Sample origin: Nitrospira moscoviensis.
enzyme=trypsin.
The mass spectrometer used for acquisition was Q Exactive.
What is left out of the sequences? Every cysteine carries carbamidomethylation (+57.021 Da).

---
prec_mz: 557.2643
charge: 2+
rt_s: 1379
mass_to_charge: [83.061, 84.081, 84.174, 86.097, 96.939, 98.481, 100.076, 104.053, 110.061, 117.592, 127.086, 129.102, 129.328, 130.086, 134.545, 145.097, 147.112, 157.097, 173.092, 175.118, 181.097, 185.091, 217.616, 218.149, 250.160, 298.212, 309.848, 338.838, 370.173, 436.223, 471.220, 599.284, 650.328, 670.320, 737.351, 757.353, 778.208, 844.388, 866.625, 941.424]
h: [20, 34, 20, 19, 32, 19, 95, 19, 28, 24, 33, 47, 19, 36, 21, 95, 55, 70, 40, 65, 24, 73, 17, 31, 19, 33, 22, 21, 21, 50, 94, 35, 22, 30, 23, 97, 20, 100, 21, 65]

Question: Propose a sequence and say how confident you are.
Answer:
#1 ATPSSAYSMAK (confidence 0.99)

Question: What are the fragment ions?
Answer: 84.081: immonium K-17 | 104.053: immonium M | 129.102: y1-18 | 130.086: y1-17 | 145.097: a2 | 147.112: y1 | 157.097: internal PS-28 | 173.092: b2 | 185.091: internal PS | 218.149: y2 | 370.173: y7-18^2+ | 436.223: y4 | 471.220: y9^2+ | 599.284: y5 | 670.320: y6 | 757.353: y7 | 844.388: y8 | 941.424: y9

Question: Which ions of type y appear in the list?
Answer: y1, y2, y4, y5, y6, y7, y8 and y9.